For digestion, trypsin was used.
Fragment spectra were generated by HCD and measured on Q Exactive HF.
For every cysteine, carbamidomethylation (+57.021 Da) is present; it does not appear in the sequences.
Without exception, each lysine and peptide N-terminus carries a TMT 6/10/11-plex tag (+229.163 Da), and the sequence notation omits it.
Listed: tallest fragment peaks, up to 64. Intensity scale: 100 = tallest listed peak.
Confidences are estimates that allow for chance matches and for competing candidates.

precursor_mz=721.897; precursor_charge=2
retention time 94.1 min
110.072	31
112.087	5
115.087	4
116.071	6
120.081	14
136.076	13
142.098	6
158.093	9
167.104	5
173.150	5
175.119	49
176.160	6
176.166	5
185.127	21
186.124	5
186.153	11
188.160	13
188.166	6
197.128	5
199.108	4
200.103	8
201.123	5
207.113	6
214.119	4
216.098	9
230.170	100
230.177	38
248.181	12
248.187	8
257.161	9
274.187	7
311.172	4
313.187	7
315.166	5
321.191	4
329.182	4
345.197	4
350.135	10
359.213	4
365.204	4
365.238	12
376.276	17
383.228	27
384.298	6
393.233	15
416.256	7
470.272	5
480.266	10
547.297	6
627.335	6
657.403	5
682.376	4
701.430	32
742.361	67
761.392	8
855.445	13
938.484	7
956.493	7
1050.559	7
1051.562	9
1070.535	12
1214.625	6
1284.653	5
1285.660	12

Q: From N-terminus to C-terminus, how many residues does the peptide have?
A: Residue count: 10.

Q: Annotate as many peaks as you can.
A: y1 +R 175.119, y2 +V 274.187, y6 701.430, y9 +SFD 1050.559, b1 +Y 393.233, b2 +S 480.266, b3 +F 627.335, b4 +D 742.361, b5 +I 855.445, b6 +T 956.493, b7 +N 1070.535, y1-NH3 158.093, y2-NH3 257.161, y4-NH3 470.272, b6-H2O 938.484, a1 365.238, ITN-H2O internal 311.172, NVV internal 313.187, TNV internal 315.166, ITN internal 329.182, SFD internal 350.135, R-NH3 immonium 112.087, F immonium 120.081, Y immonium 136.076, whole tag 230.170, y9 13C 1051.562

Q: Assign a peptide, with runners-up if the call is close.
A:
#1 YSFDITNVVR (confident)

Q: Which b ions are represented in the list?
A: b1, b2, b3, b4, b5, b6 and b7.

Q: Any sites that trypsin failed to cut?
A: There are none.

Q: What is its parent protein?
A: Beta-mannosidase (MANBA, O00462), residues 126 to 135.